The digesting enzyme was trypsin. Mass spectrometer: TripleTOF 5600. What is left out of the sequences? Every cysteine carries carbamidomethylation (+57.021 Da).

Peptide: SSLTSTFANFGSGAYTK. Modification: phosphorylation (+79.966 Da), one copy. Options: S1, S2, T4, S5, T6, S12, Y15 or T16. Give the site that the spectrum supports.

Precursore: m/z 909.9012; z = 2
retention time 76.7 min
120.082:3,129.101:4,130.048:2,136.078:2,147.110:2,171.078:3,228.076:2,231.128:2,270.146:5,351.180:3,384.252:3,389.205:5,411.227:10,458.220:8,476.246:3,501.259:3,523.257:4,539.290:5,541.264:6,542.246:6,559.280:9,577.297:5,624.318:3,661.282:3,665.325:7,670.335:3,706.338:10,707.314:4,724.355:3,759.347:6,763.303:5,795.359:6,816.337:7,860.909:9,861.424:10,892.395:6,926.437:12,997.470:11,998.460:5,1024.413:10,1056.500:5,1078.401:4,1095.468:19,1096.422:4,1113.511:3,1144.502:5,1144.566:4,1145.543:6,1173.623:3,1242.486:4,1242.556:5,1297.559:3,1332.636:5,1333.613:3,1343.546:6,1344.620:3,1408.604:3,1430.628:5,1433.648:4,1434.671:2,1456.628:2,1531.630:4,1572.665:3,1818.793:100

The site is S12, that is, SSLTSTFANFGS[+79.9663]GAYTK. y_3 at 411.227, y_5 at 539.290 and b_14 at 1408.604 can be explained by S12 but not by Y15. Looking at y_3 at 411.227, y_5 at 539.290 and b_14 at 1408.604, the match is with S12, not with T16. It is S12, and not T6, that fits y_7 at 763.303, y_9 at 1024.413 and y_10 at 1095.468.

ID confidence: probable, 85%
Lower-ranked matches: SSLTSTFANFGSGAYT[+79.9663]K - outside chance, 15%
Peak labels (top candidate):
* 411.227 = y_3
* 539.290 = y_5
* 763.303 = y_7
* 1024.413 = y_9
* 1095.468 = y_10
* 1343.546 = y_12
* 1531.630 = y_14
* 389.205 = b_4
* 724.355 = b_7
* 1056.500 = b_10
* 1113.511 = b_11
* 1408.604 = b_14
* 129.101 = y_1-18
* 665.325 = y_7-98
* 926.437 = y_9-98
* 997.470 = y_10-98
* 1332.636 = y_13-98
* 1433.648 = y_14-98
* 270.146 = b_3-18
* 458.220 = b_5-18
* 559.280 = b_6-18
* 706.338 = b_7-18
* 892.395 = b_9-17
* 860.909 = p-98^2
* 1818.793 = p
* 120.082 = immonium F
* 136.078 = immonium Y